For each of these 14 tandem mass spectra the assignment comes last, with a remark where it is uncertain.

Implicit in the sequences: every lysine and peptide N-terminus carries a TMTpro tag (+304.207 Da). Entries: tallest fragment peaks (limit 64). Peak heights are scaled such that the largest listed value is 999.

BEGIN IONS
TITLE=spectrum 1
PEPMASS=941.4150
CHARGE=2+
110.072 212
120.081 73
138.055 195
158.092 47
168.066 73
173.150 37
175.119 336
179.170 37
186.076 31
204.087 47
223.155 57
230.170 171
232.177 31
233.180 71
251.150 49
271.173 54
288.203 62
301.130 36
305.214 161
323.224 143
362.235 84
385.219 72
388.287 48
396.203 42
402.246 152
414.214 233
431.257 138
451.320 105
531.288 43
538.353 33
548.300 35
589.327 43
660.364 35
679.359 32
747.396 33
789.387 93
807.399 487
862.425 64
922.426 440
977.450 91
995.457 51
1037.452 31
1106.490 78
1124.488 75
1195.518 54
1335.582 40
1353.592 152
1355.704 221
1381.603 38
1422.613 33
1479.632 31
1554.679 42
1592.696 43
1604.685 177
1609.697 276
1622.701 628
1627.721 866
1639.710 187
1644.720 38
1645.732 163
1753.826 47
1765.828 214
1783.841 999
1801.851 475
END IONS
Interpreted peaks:
y1+ 175.119
y2+ 288.203
y3+ 402.246
y4+ 531.288
y6+ 807.399
y7+ 922.426
y8+ 1037.452
y9+ 1124.488
y10+ 1195.518
y12+ 1353.592
b1+ 362.235
y1-NH3+ 158.092
y2-NH3+ 271.173
y3-NH3+ 385.219
y6-H2O+ 789.387
y12-H2O+ 1335.582
y13-H3PO4+ 1422.613
b2-H3PO4+ 431.257
b4-H3PO4+ 589.327
b5-H3PO4+ 660.364
b6-H3PO4+ 747.396
b7-H3PO4+ 862.425
b8-H3PO4+ 977.450
b9-H3PO4+ 1106.490
immonium F 120.081
cleaved tag 305.214
Best hit: GS[Phospho]GTASDDEFENLR 95%
From protein: E3 ubiquitin-protein ligase HUWE1 (HUWE1, Q7Z6Z7)
Species: Homo sapiens

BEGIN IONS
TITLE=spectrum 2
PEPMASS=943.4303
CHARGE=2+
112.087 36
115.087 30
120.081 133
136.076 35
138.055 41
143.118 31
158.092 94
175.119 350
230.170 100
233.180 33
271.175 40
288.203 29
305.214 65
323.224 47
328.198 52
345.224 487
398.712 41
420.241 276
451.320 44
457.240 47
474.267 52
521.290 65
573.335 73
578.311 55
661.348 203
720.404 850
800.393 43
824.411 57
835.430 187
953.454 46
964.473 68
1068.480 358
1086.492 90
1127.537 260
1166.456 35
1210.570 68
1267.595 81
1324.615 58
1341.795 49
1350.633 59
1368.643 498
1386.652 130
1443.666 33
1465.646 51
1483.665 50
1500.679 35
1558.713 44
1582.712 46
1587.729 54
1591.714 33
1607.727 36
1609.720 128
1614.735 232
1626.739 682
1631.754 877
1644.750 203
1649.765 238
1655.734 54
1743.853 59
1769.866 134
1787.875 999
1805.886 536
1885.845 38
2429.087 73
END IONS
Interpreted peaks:
y1+ 175.119
y2+ 288.203
y3+ 345.224
y4+ 474.267
y5+ 573.335
y6+ 720.404
y7+ 835.430
y8+ 964.473
y9+ 1127.537
b1+ 420.241
b2+ 521.290
b3+ 578.311
b7+ 1166.456
y1-NH3+ 158.092
y2-NH3+ 271.175
y3-NH3+ 328.198
y4-NH3+ 457.240
y10-H3PO4+ 1210.570
y11-H3PO4+ 1267.595
y12-H3PO4+ 1368.643
b4-H3PO4+ 661.348
b5-H3PO4+ 824.411
b6-H3PO4+ 953.454
b7-H3PO4+ 1068.480
b10-H3PO4+ 1443.666
b11-H3PO4+ 1500.679
precursor+ 1885.845
immonium R-NH3 112.087
immonium F 120.081
immonium Y 136.076
cleaved tag 305.214
Best hit: DTGT[Phospho]YEDFVEGLR 99%
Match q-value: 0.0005
From protein: Myosin light chain 3 (MYL3, P08590)
Species: Homo sapiens

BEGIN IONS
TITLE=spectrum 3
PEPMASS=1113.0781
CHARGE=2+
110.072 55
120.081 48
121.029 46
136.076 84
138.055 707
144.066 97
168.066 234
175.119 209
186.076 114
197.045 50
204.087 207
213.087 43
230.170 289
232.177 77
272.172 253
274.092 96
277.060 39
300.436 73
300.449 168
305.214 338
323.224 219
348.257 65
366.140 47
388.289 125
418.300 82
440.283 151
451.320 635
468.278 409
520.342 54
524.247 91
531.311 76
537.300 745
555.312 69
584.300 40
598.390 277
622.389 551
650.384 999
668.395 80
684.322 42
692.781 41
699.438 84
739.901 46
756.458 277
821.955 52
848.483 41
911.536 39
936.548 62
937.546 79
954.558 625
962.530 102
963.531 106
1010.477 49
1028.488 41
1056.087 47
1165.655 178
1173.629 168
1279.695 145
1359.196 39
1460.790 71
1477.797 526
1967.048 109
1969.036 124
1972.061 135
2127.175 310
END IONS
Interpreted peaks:
y1+ 451.320
y2+ 598.390
y3+ 699.438
y4+ 756.458
y6+ 954.558
y8+ 1165.655
y10+ 1279.695
y12+ 1477.797
b1+ 468.278
y6-H2O+ 936.548
b2-H3PO4+ 537.300
b3-H3PO4+ 650.384
b5-H3PO4+ 848.483
b7-H3PO4+ 962.530
b9-H3PO4+ 1173.629
a1+ 440.283
int. PTGGPN 524.247
immonium F 120.081
immonium Y 136.076
cleaved tag 305.214
b7-H3PO4+ iso1 963.531
Best hit: YS[Phospho]IPTGGPNPTGTFK 75%; or YSIPT[Phospho]GGPNPTGTFK 20%
From protein: Isoform 6 of Titin (TTN, Q8WZ42-6)
Species: Homo sapiens

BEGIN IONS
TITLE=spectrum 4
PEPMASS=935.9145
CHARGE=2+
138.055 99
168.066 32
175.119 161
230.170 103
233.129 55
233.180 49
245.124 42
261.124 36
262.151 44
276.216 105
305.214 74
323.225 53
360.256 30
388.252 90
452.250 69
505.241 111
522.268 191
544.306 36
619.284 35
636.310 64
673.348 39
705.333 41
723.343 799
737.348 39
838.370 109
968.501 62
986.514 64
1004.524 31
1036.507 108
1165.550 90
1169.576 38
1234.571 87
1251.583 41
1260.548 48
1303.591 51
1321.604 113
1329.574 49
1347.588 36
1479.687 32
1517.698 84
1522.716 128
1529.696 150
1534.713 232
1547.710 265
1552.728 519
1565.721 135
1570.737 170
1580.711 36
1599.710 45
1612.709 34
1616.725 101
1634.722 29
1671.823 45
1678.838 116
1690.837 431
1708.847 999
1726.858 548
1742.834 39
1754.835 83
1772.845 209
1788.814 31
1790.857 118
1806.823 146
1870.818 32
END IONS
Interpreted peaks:
y1+ 175.119
y2+ 262.151
y4+ 522.268
y5+ 636.310
y6+ 723.343
y7+ 838.370
y9+ 1036.507
y10+ 1165.550
b1+ 452.250
y2-NH3+ 245.124
y4-NH3+ 505.241
y5-NH3+ 619.284
y6-H2O+ 705.333
y11-H3PO4+ 1234.571
y12-H3PO4+ 1321.604
b4-H3PO4+ 737.348
b9-H3PO4+ 1251.583
precursor+ 1870.818
cleaved tag 305.214
Best hit: M[Oxidation]SS[Phospho]EVVDSNPYSR 80%; or M[Oxidation]S[Phospho]SEVVDSNPYSR 20%
From protein: Ubiquitin-like modifier-activating enzyme 5 (UBA5, Q9GZZ9)
Species: Homo sapiens

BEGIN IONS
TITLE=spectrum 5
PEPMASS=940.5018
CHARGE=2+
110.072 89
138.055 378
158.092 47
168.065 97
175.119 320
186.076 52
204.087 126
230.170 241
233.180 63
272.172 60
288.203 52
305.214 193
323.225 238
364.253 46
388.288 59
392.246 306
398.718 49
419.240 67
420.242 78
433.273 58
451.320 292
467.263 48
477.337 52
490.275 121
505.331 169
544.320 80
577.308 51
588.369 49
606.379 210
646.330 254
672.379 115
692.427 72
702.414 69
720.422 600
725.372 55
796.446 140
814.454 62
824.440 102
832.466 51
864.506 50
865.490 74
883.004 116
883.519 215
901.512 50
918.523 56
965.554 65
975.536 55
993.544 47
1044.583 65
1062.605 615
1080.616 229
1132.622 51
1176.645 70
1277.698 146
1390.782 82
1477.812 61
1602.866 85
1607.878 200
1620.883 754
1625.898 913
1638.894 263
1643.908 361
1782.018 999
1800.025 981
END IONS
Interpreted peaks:
y1+ 175.119
y2+ 288.203
y4+ 544.320
y5+ 672.379
b1+ 392.246
b2+ 505.331
b3+ 606.379
b4+ 720.422
y1-NH3+ 158.092
y7-NH3+ 865.490
y8-H3PO4+ 965.554
y9-H3PO4+ 1062.605
y10-H3PO4+ 1176.645
y11-H3PO4+ 1277.698
y12-H3PO4+ 1390.782
b3-H2O+ 588.369
b4-H2O+ 702.414
a1+ 364.253
a2+ 477.337
a4+ 692.427
int. PIQQ 467.263
cleaved tag 305.214
Best hit: SLTNPT[Phospho]PIQQQLR 99%
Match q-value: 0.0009
From protein: Ras GTPase-activating protein nGAP (RASAL2, Q9UJF2)
Species: Homo sapiens

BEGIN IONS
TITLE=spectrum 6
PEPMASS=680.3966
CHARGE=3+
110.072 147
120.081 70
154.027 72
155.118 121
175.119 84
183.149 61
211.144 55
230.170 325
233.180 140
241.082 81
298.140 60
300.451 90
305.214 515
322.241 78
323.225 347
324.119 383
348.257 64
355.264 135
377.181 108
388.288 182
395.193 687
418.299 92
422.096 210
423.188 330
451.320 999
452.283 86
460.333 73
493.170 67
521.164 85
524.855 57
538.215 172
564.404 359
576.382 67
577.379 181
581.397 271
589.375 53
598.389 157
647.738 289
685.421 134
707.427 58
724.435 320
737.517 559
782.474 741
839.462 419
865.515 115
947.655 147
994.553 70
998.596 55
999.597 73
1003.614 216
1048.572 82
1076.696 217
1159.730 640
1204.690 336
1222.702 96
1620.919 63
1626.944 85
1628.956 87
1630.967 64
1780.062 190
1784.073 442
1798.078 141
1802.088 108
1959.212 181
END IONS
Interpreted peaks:
y1+ 451.320
y2+ 598.389
y3+ 685.421
y4+ 782.474
b1+ 737.517
b3+ 947.655
b4+ 1076.696
y5-H3PO4+ 865.515
y6-H3PO4+ 994.553
y8-H3PO4+ 1204.690
b5-H3PO4+ 1159.730
precursor-H3PO4+++ 647.738
immonium F 120.081
cleaved tag 305.214
Best hit: KPLET[Phospho]PSFK 99%
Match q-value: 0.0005
From protein: Xin actin-binding repeat-containing protein 1 (XIRP1, Q702N8)
Species: Homo sapiens

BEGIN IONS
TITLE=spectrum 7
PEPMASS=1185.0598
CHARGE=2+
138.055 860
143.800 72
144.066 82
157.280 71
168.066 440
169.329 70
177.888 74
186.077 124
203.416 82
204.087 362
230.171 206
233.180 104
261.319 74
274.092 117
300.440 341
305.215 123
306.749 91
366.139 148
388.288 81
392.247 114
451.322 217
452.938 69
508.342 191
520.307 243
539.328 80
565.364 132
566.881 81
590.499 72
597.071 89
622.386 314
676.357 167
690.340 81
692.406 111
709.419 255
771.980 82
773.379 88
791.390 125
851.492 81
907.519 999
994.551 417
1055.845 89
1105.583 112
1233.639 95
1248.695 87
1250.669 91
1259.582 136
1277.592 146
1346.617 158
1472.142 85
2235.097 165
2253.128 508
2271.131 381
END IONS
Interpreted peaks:
y1+ 451.322
y2+ 508.342
y3+ 565.364
y4+ 622.386
y5+ 709.419
y7+ 907.519
y8+ 994.551
y10+ 1250.669
b1+ 392.247
b2+ 520.307
y9-NH3+ 1105.583
y10-NH3+ 1233.639
b4-H3PO4+ 676.357
b5-H3PO4+ 791.390
b9-H3PO4+ 1277.592
cleaved tag 305.215
Best hit: SQSS[Phospho]DTEQQSPTSGGGK 65%; or SQS[Phospho]SDTEQQSPTSGGGK 25%; or SQSSDT[Phospho]EQQSPTSGGGK 5%
From protein: Eukaryotic translation initiation factor 4B (EIF4B, P23588)
Species: Homo sapiens

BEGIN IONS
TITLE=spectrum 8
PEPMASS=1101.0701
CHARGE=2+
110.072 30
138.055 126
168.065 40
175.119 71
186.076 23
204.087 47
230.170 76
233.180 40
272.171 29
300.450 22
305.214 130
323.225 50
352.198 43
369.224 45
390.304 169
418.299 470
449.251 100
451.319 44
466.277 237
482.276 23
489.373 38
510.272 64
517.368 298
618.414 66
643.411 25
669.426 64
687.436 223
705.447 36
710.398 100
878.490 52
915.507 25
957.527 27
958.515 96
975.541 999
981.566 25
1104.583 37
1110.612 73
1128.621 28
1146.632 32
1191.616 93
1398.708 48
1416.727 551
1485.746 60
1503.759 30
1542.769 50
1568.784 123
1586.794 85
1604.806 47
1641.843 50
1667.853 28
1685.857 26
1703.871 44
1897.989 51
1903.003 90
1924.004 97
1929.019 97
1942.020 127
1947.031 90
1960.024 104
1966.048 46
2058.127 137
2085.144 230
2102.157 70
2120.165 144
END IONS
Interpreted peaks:
y1+ 175.119
y2+ 272.171
y3+ 369.224
y4+ 466.277
y6+ 710.398
y8+ 878.490
y9+ 975.541
y10+ 1104.583
y11+ 1191.616
y13+ 1416.727
b1+ 418.299
b2+ 517.368
b3+ 618.414
y3-NH3+ 352.198
y4-NH3+ 449.251
y9-NH3+ 958.515
y13-H2O+ 1398.708
y14-H3PO4+ 1485.746
y15-H3PO4+ 1586.794
y16-H3PO4+ 1685.857
b4-H3PO4+ 687.436
b8-H3PO4+ 1128.621
a1+ 390.304
a2+ 489.373
int. PPAPF 510.272
cleaved tag 305.214
Best hit: LVTS[Phospho]PQSEPPAPFPPPR 99%
From protein: Inactive tyrosine-protein kinase PEAK1 (PEAK1, Q9H792)
Species: Homo sapiens

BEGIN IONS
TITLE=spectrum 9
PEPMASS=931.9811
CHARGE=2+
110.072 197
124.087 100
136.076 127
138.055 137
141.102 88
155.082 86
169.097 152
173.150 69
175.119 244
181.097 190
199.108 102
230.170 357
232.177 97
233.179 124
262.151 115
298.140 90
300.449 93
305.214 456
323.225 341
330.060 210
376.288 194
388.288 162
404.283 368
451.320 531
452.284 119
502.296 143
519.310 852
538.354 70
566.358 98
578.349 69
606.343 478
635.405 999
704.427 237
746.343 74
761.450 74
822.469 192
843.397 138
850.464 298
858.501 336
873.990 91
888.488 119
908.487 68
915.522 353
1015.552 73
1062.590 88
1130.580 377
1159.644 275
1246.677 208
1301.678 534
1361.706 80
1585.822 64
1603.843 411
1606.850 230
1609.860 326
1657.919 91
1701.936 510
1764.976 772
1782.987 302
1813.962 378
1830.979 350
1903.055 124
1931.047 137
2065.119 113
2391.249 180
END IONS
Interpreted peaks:
y1+ 451.320
y2+ 538.354
y3+ 635.405
b1+ 404.283
b2+ 519.310
b3+ 606.343
b5+ 850.464
y4-H3PO4+ 704.427
y5-H3PO4+ 761.450
y6-H3PO4+ 858.501
y7-H3PO4+ 915.522
y8-H3PO4+ 1062.590
y9-H3PO4+ 1159.644
y10-H3PO4+ 1246.677
y11-H3PO4+ 1361.706
b9-H3PO4+ 1130.580
a1+ 376.288
a3+ 578.349
a5+ 822.469
cleaved tag 305.214
Best hit: VDSPFGPGS[Phospho]PSK 99%
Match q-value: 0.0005
From protein: 5'-AMP-activated protein kinase subunit gamma-2 (PRKAG2, Q9UGJ0)
Species: Homo sapiens

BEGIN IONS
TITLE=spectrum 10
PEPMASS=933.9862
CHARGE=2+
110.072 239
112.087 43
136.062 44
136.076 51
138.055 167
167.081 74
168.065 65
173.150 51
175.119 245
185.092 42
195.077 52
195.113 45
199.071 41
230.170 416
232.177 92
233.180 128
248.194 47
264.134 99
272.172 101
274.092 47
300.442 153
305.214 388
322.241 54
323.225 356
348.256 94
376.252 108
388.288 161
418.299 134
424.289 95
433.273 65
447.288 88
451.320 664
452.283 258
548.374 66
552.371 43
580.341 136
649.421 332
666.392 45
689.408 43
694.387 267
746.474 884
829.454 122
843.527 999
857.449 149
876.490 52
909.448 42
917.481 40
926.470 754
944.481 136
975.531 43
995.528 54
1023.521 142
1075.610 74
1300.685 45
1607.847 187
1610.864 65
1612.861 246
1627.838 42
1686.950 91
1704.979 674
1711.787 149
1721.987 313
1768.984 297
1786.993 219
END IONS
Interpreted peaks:
y1+ 451.320
y2+ 552.371
y3+ 649.421
y4+ 746.474
y5+ 843.527
b1+ 452.283
b2+ 580.341
b3+ 694.387
b4+ 857.449
y7-H3PO4+ 1075.610
b5-H3PO4+ 926.470
b6-H3PO4+ 1023.521
a1+ 424.289
a3+ 666.392
a4+ 829.454
int. PP 195.113
immonium Y 136.076
cleaved tag 305.214
Best hit: FQNYS[Phospho]PPPTK 99%
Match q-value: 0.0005
From protein: E3 ubiquitin-protein ligase SH3RF2 (SH3RF2, Q8TEC5)
Species: Homo sapiens

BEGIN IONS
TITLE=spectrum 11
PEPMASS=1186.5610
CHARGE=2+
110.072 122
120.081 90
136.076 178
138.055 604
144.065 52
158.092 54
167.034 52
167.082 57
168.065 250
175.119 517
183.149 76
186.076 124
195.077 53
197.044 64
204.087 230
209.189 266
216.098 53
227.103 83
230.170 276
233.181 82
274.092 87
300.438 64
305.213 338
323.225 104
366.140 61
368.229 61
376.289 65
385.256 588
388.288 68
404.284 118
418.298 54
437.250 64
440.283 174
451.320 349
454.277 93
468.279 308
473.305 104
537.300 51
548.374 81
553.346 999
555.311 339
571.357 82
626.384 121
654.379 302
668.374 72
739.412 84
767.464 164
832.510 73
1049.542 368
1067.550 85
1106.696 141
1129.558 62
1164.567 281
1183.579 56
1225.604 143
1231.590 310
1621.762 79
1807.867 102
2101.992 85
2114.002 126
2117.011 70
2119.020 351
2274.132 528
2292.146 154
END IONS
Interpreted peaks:
y1+ 175.119
y3+ 385.256
b1+ 468.279
b2+ 555.311
b3+ 654.379
b4+ 767.464
b8+ 1225.604
y1-NH3+ 158.092
y3-NH3+ 368.229
y4-H3PO4+ 454.277
y5-H3PO4+ 553.346
y6-H3PO4+ 668.374
y7-H3PO4+ 739.412
y9-H3PO4+ 1049.542
y10-H3PO4+ 1164.567
b2-H2O+ 537.300
a1+ 440.283
a3+ 626.384
immonium F 120.081
immonium Y 136.076
cleaved tag 305.213
Best hit: YSVLNNDDYFADVS[Phospho]PLR 99%
From protein: Lysine-rich nucleolar protein 1 (KNOP1, Q1ED39)
Species: Homo sapiens

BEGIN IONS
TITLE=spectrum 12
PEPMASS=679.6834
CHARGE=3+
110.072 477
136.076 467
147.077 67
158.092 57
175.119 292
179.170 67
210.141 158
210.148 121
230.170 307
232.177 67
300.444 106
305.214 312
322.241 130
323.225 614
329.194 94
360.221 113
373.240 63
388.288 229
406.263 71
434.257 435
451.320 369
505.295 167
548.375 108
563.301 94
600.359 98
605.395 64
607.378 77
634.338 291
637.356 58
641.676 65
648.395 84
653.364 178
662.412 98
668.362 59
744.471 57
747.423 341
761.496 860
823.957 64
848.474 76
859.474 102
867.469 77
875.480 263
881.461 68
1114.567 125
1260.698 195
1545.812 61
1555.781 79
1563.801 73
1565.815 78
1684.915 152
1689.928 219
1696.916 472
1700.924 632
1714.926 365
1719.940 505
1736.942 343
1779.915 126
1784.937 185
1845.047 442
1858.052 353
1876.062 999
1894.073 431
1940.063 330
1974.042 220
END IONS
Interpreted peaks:
y1+ 451.320
y4+ 761.496
b1+ 434.257
b2+ 563.301
b3+ 634.338
b4+ 747.423
b5+ 875.480
y4-NH3+ 744.471
y9-H3PO4++ 653.364
a1+ 406.263
cleaved tag 305.214
Best hit: EEALQM[Oxidation]SS[Phospho]PGRK 80%; or EEALQM[Oxidation]S[Phospho]SPGRK 15%
From protein: Putative Polycomb group protein ASXL2 (ASXL2, Q76L83)
Species: Homo sapiens

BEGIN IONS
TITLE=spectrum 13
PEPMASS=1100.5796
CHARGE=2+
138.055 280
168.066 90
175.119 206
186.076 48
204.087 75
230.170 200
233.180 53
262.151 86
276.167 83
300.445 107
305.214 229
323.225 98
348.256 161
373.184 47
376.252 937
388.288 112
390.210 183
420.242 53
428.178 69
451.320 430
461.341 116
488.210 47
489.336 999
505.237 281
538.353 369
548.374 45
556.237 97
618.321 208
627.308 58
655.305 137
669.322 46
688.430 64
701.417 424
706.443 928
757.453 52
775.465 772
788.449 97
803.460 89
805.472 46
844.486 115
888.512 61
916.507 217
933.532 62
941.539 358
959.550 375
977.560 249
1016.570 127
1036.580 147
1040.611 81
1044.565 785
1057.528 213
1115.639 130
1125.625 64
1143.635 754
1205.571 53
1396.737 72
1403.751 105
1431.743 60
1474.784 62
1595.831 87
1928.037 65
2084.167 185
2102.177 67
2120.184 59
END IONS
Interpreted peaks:
y1+ 451.320
y2+ 538.353
y4+ 706.443
y7+ 1057.528
b1+ 376.252
b2+ 489.336
b4+ 701.417
b5+ 788.449
b6+ 916.507
b7+ 1044.565
b8+ 1143.635
y4-H2O+ 688.430
y5-H3PO4+ 775.465
y7-H3PO4+ 959.550
b8-H2O+ 1125.625
b11-H3PO4+ 1396.737
a1+ 348.256
a2+ 461.341
a6+ 888.512
a7+ 1016.570
a8+ 1115.639
int. PDSQ 428.178
int. PDSQQ 556.237
int. PDSQQV 655.305
cleaved tag 305.214
Best hit: ALPDSQQVPSS[Phospho]PASK 95%
From protein: Regulator of G-protein signaling 12 (RGS12, O14924)
Species: Homo sapiens

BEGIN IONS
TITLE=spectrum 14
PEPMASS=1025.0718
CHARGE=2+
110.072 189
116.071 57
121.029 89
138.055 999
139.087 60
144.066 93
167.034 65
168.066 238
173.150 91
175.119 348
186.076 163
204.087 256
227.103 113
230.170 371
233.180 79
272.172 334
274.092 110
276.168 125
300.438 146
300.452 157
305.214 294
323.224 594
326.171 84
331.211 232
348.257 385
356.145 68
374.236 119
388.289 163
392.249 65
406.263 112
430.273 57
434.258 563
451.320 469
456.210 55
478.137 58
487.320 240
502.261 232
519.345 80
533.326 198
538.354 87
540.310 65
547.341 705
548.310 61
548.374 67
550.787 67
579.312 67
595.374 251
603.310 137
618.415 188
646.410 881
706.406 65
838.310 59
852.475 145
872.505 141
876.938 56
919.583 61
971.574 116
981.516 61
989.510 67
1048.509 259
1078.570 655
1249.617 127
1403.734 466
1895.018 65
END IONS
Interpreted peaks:
y1+ 451.320
y2+ 538.354
y3+ 595.374
y5+ 852.475
y6+ 981.516
y7+ 1078.570
y10+ 1403.734
b1+ 434.258
b2+ 547.341
b3+ 646.410
b5+ 872.505
b6+ 971.574
y4-NH3+ 706.406
a1+ 406.263
a2+ 519.345
a3+ 618.415
int. VPE 326.171
int. PEE 356.145
cleaved tag 305.214
Best hit: ELVPEVPEEQGSK 99%
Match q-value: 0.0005
From protein: Microtubule-associated protein 1A (MAP1A, P78559)
Species: Homo sapiens

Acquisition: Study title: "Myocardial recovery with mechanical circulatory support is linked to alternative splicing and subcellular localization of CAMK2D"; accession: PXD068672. Derived from Homo sapiens. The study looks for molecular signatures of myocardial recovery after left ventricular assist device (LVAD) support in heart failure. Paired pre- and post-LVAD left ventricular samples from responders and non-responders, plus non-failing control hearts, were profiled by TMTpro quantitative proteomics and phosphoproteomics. SP3 digestion with Lys-C/trypsin, serial TiO2 then Fe-NTA phosphopeptide enrichment, TMTpro labelling, high-pH reversed-phase fractionation into 12 fractions, nanoLC C18 on Q Exactive HF-X, MS2 by HCD. For digestion, trypsin was used. MS instrument: Q Exactive HF-X. Multiply charged fragments may be listed at their singly charged m/z, since the data were charge-deconvoluted.